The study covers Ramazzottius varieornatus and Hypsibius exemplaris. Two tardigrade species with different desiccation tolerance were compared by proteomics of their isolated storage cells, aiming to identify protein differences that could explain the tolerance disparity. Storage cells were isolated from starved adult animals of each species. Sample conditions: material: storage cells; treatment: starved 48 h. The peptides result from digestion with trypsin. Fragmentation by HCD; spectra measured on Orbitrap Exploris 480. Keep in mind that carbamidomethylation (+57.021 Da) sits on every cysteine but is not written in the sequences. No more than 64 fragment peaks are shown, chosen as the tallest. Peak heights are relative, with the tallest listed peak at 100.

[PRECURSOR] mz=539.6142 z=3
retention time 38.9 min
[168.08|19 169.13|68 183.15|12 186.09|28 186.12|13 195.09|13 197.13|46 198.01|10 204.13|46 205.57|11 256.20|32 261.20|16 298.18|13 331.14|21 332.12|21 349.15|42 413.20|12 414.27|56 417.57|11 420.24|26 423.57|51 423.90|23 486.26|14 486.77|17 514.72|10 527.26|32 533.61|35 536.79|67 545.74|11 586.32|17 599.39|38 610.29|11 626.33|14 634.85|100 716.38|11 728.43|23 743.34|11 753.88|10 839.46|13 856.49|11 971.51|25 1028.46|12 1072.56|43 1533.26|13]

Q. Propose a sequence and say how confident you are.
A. QGYPVTDQEGKPIGK
Est. probability: 0.99

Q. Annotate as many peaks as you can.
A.
mz,ion
168.08,b2-H2O
169.13,internal-PV-CO
186.09,b2
186.12,y2-H2O
197.13,internal-PV
204.13,y2
298.18,internal-PVT
331.14,b3-H2O
332.12,b3-NH3
349.15,b3
413.20,internal-PVTD
414.27,y4
420.24,y8-NH3^2+
423.57,y12^3+
486.26,y9^2+
486.77,y9^2+ M+1
527.26,b5-H2O
533.61,precursor-H2O^3+
536.79,y10^2+
586.32,y11^2+
599.39,y6
626.33,y12-NH3^2+
634.85,y12^2+
716.38,y13^2+
728.43,y7
743.34,b7-H2O
839.46,y8-NH3
856.49,y8
1072.56,y10